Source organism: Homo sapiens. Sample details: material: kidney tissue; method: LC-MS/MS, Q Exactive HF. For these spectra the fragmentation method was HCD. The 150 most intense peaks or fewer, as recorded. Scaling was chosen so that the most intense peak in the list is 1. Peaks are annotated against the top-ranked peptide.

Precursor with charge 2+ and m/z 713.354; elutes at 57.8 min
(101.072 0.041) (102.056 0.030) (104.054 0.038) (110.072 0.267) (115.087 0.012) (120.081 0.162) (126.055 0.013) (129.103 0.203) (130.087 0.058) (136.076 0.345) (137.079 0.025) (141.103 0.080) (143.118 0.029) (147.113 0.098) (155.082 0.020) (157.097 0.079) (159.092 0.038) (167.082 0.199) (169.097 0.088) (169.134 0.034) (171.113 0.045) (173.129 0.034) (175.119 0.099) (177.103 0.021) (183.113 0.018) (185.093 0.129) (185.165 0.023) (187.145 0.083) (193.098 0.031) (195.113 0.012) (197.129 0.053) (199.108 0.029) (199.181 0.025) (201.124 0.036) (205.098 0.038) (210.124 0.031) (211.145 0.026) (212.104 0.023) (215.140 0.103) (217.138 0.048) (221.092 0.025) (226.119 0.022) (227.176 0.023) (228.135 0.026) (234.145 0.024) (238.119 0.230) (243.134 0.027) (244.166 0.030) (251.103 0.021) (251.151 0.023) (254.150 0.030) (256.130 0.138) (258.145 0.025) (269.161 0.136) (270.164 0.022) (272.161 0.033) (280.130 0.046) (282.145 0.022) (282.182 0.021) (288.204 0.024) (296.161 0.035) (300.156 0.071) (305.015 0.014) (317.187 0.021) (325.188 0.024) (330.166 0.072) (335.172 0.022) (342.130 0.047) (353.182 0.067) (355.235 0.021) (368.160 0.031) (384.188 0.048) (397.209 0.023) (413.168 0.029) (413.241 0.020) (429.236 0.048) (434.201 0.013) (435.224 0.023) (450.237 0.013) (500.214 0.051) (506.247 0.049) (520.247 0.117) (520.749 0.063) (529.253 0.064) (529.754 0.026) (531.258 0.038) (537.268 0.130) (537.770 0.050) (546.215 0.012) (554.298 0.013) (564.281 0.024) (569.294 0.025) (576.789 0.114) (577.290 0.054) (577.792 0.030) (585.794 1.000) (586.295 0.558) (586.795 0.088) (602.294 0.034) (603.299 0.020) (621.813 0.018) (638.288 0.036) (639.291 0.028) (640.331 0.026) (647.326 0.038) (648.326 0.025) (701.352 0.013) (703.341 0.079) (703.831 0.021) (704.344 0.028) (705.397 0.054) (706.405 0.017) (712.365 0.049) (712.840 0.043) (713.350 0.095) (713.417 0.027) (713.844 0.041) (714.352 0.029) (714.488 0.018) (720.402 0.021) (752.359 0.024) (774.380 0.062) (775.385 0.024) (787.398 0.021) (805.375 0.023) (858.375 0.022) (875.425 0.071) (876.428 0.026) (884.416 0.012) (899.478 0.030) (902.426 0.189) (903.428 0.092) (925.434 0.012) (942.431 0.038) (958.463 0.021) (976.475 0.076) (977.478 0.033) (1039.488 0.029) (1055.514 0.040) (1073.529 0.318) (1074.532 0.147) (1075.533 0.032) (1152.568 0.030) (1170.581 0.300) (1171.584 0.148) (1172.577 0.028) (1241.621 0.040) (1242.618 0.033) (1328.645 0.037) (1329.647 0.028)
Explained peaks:
ion	m/z
y11(2+)	585.794
y11(2+) M+1	586.295
y10	1073.529
y11	1170.581
H immonium	110.072
b3-H2O	238.119
b2-H2O	167.082
F immonium	120.081
y11 M+1	1171.584
y10 M+1	1074.532
b3	256.130
y2	269.161
y10(2+)	537.268
b2	185.093
y11-H2O(2+)	576.789
precursor(2+)	713.350
y11(2+) M+2	586.795
internal AP	169.097
internal AP-CO	141.103
a2	157.097
y6	703.341
y9	976.475
internal PTT	300.156
y8	875.425
b4	353.182
y7	774.380
y11-H2O(2+) M+1	577.290
y10(2+) M+1	537.770
y3	384.188
internal PT-CO	171.113
y10-H2O	1055.514
y12	1241.621
y4	531.258
y13	1328.645
internal PPT	296.161
y5	602.294
y9 M+1	977.478
y12 M+1	1242.618
y10 M+2	1075.533
y11-H2O(2+) M+2	577.792
y11-H2O	1152.568
internal PT	199.108
y6 M+1	704.344
y13 M+1	1329.647
a3	228.135
y8 M+1	876.428
internal PPTTAT	569.294
y7 M+1	775.385
a4	325.188
y2-H2O	251.151
internal PPTT	397.209
internal PTT-H2O	282.145
y2 M+1	270.164
b4-H2O	335.172
y9-H2O	958.463
y5 M+1	603.299
b5	450.237
internal PP	195.113
Top hit: PSAPPTTATAFDHL (near certain, 99%)
Calculated monoisotopic mass: 1424.6936 Da | Share of listed intensity explained: 60% | Bond coverage: 12 of 13 | Source protein: Paired box protein Pax-8 (PAX8, Q06710) | Species: Homo sapiens | Observed mass: 1424.693 Da